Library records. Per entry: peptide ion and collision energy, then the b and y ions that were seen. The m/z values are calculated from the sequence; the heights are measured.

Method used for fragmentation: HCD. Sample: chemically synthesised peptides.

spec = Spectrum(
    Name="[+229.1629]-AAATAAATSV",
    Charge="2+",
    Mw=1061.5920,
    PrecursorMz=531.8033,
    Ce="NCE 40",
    masses=[118.086, 205.118, 301.207, 306.166, 372.244, 443.282, 544.329, 615.366, 686.403, 757.441, 858.488],
    heights=[80, 270, 60, 20, 100, 170, 400, 999, 749, 260, 20],
    ann=["y1", "y2", "b1", "y3", "b2", "b3", "b4", "b5", "b6", "b7", "b8"]
)

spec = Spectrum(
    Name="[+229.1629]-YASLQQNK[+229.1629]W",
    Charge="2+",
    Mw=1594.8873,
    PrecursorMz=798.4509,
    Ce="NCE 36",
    masses=[205.097, 393.234, 464.271, 523.303, 551.303, 562.355, 664.387, 676.398, 696.406, 792.445, 804.457, 920.504, 932.515, 1034.547, 1132.631, 1203.668],
    heights=[170, 999, 579, 210, 719, 529, 659, 460, 260, 579, 509, 480, 589, 360, 390, 420],
    ann=["y1", "b1", "b2", "y6++", "b3", "y2", "b4", "y3", "b8++", "b5", "y4", "b6", "y5", "b7", "y7", "y8"]
)

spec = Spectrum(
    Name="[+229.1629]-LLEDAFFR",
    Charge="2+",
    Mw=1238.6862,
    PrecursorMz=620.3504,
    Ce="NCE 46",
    masses=[175.119, 322.187, 343.254, 456.338, 469.256, 540.293, 585.381, 655.320, 700.408, 771.445, 784.362, 897.446, 918.513],
    heights=[879, 150, 529, 260, 70, 699, 200, 110, 999, 230, 30, 50, 20],
    ann=["y1", "y2", "b1", "b2", "y3", "y4", "b3", "y5", "b4", "b5", "y6", "y7", "b6"]
)

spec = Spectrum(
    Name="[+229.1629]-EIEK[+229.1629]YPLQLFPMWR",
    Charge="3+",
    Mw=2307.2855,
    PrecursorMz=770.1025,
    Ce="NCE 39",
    masses=[175.119, 359.213, 361.198, 472.297, 479.802, 561.334, 589.292, 601.339, 609.860, 666.402, 730.432, 736.360, 786.974, 849.444, 854.484, 860.508, 975.547, 977.503, 1067.594, 1090.587, 1121.661, 1187.639, 1350.703],
    heights=[849, 579, 130, 180, 450, 999, 420, 290, 200, 529, 979, 220, 739, 220, 160, 260, 220, 200, 130, 130, 80, 410, 90],
    ann=["y1", "b1", "y2", "b2", "b4++", "b5++", "y4", "b3", "b6++", "b7++", "b8++", "y5", "b9++", "y6", "y11++", "b10++", "y13++", "y7", "b13++", "y8", "b5", "y9", "y10"]
)

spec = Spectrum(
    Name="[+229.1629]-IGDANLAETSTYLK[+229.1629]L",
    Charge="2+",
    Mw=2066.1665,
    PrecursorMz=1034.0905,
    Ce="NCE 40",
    masses=[343.254, 400.276, 489.360, 515.303, 586.340, 602.444, 700.383, 765.507, 813.467, 866.555, 884.504, 953.587, 1013.547, 1054.635, 1114.594, 1201.626, 1254.714, 1302.674, 1367.798, 1465.737, 1552.878],
    heights=[310, 130, 380, 999, 150, 180, 470, 90, 210, 50, 160, 40, 120, 50, 30, 30, 30, 30, 10, 20, 10],
    ann=["b1", "b2", "y2", "b3", "b4", "y3", "b5", "y4", "b6", "y5", "b7", "y6", "b8", "y7", "b9", "b10", "y9", "b11", "y10", "b12", "y12"]
)

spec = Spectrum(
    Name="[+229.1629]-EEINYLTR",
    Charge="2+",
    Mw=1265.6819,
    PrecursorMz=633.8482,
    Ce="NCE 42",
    masses=[175.119, 276.167, 359.213, 389.251, 488.255, 552.314, 601.339, 666.357, 715.382, 779.441, 878.446, 908.484, 991.530],
    heights=[719, 100, 300, 60, 629, 50, 310, 100, 999, 170, 340, 170, 90],
    ann=["y1", "y2", "b1", "y3", "b2", "y4", "b3", "y5", "b4", "y6", "b5", "y7", "b6"]
)

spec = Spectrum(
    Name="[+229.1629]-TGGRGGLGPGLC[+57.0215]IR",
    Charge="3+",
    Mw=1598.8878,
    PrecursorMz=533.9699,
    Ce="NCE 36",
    masses=[175.119, 288.203, 301.185, 329.695, 358.200, 386.710, 388.239, 443.252, 445.261, 448.234, 520.296, 561.318, 576.838, 618.339, 635.346, 656.853, 658.383, 713.395, 715.405, 772.413, 885.510, 942.519, 999.540],
    heights=[999, 160, 190, 40, 280, 100, 70, 230, 40, 120, 579, 110, 579, 300, 210, 859, 110, 380, 529, 619, 60, 70, 240],
    ann=["y1", "y2", "b4++", "b5++", "y6++", "y7++", "b2", "y8++", "b3", "y3", "b10++", "y4", "b11++", "y5", "y13++", "b12++", "b5", "b13++", "b6", "y7", "b8", "y9", "y10"]
)

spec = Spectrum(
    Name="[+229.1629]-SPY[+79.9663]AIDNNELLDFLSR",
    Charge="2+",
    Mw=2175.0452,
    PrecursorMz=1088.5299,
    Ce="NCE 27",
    masses=[175.119, 262.151, 317.202, 375.235, 522.303, 637.330, 657.285, 728.322, 750.414, 841.406, 863.499, 930.432, 956.433, 992.541, 1106.584, 1184.519, 1220.627, 1313.561, 1335.654, 1426.645, 1519.775, 1539.729, 1654.756, 1859.858],
    heights=[70, 50, 999, 30, 390, 70, 50, 30, 50, 40, 60, 150, 220, 20, 20, 20, 170, 40, 70, 30, 20, 20, 110, 280],
    ann=["y1", "y2", "b1", "y3", "y4", "y5", "b3", "b4", "y6", "b5", "y7", "y15++", "b6", "y8", "y9", "b8", "y10", "b9", "y11", "b10", "y13", "b11", "b12", "y15"]
)